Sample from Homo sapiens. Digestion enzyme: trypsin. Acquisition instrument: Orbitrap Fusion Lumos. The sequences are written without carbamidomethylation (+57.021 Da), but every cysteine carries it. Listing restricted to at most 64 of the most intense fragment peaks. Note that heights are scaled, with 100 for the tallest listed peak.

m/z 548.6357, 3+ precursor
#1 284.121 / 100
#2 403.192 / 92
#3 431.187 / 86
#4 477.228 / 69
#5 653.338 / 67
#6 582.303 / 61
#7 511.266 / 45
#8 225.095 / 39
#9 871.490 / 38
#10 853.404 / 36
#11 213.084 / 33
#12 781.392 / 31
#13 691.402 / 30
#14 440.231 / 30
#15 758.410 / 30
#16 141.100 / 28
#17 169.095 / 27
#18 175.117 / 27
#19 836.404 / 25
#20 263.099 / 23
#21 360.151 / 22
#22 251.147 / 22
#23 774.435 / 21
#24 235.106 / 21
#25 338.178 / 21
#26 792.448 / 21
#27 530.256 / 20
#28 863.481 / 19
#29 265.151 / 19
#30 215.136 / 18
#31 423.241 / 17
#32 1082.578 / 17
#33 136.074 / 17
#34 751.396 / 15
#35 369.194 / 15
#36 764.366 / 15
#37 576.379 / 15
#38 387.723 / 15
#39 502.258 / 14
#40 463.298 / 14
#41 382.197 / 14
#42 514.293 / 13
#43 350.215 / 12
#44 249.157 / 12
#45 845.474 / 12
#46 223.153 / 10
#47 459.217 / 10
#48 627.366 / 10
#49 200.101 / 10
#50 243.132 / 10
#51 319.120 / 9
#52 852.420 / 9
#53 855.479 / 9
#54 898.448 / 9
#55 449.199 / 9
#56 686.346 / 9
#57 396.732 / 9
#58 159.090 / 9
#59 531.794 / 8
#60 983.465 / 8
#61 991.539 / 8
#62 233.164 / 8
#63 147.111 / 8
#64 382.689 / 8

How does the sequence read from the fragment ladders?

The precursor at m/z 548.6357, charge 3+, has a neutral mass of 1642.885 Da.

y ions, from the C-terminus, starting at water plus a proton (19.018):
y1 175.117: +156.099 = R
y3 369.194: +194.077 = a gap that fits G + H (order open)
y4 440.231: +71.037 = A
y5 511.266: +71.035 = A
y6 582.303: +71.037 = A
y7 653.338: +71.035 = A
y8 781.392: +128.054 = Q
Step from the last y ion to MH+: 862.50 = a gap, left open

b series, read from the N-terminus, beginning at a proton (1.007):
b2 251.147: +250.140 = a gap that fits H + L/I (order open)
b3 350.215: +99.068 = V
b4 463.298: +113.083 = L/I
b5 576.379: +113.081 = L/I
b6 691.402: +115.023 = D
b7 792.448: +101.046 = T
b8 863.481: +71.033 = A
b9 991.539: +128.058 = Q

What the steps support is [gap 250.140]VLLDTAQAAAA[gap 194.077]R; they leave the rest open. Any L could be I.

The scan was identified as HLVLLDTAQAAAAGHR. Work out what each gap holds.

250.140 Da is HL, whose residues add up to 250.143.
194.077 Da is GH, whose residues add up to 194.080.
Total: 1642.890 Da calculated, 1642.885 Da from the precursor.

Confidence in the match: almost certain
Assignments: 653.338 is y7; 582.303 is y6; 511.266 is y5; 781.392 is y8; 691.402 is b6; 440.231 is y4; 175.117 is y1; 251.147 is b2; 774.435 is b7-H2O; 792.448 is b7; 863.481 is b8; 423.241 is b8-H2O^2; 369.194 is y3; 764.366 is y8-NH3; 576.379 is b5; 387.723 is b7-H2O^2; 463.298 is b4; 350.215 is b3; 845.474 is b8-H2O; 223.153 is a2; 200.101 is internal AAG; 396.732 is b7^2; 531.794 is b10^2; 991.539 is b9; 382.689 is y8-NH3^2